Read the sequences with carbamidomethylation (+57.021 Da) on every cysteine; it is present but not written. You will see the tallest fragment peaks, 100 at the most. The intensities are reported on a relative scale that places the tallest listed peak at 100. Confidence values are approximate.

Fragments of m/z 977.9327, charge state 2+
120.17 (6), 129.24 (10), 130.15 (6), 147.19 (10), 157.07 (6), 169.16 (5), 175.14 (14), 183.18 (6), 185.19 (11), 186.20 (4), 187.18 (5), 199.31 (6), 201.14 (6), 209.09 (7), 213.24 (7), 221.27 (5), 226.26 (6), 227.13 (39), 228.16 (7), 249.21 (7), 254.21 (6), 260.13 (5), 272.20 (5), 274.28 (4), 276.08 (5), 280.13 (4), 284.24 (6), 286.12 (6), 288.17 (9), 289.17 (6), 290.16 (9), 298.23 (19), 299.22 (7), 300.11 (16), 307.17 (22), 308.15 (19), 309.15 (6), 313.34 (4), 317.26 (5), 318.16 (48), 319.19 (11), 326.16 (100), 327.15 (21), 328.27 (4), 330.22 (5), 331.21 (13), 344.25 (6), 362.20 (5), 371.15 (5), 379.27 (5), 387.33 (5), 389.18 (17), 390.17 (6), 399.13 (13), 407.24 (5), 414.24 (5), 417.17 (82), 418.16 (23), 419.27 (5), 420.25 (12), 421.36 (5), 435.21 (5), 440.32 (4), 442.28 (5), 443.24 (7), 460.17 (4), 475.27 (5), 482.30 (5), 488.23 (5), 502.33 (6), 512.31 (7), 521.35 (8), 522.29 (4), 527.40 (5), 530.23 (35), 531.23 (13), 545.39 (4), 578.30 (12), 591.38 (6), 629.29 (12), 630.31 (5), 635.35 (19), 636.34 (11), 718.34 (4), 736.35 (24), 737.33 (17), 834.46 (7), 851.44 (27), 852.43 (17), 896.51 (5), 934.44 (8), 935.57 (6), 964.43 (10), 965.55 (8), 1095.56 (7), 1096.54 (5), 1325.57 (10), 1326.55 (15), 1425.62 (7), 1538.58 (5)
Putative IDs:
1. [Carbamyl]-DCVLVDDMIDTGGTLCK - fairly high, 85%
Calculated monoisotopic mass: 1953.8482 Da; Error: +1.4 ppm; Share of listed intensity explained: 30%; Precursor neutral mass: 1953.851 Da
Annotation: 147.19 (y1), 290.16 (y2-NH3), 307.17 (y2), 417.17 (y8-H2O^2), 418.16 (b3), 419.27 (b3 13C), 420.25 (y3), 421.36 (y3 13C), 521.35 (y4), 531.23 (b4), 578.30 (y5), 630.31 (b5), 635.35 (y6), 718.34 (y7-H2O), 736.35 (y7), 834.46 (y8-NH3), 851.44 (y8), 852.43 (y8 13C), 964.43 (y9), 1095.56 (y10), 1096.54 (y10 13C), 1325.57 (y12)

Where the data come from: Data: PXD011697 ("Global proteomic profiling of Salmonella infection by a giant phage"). The sample originates from Salmonella phage SPN3US. Recorded for this sample: material: cells; medium: M9CA medium with glucose. Digestion: trypsin. Instrument = Orbitrap Fusion Lumos. The fragment scans are low resolution (about ±0.5 m/z).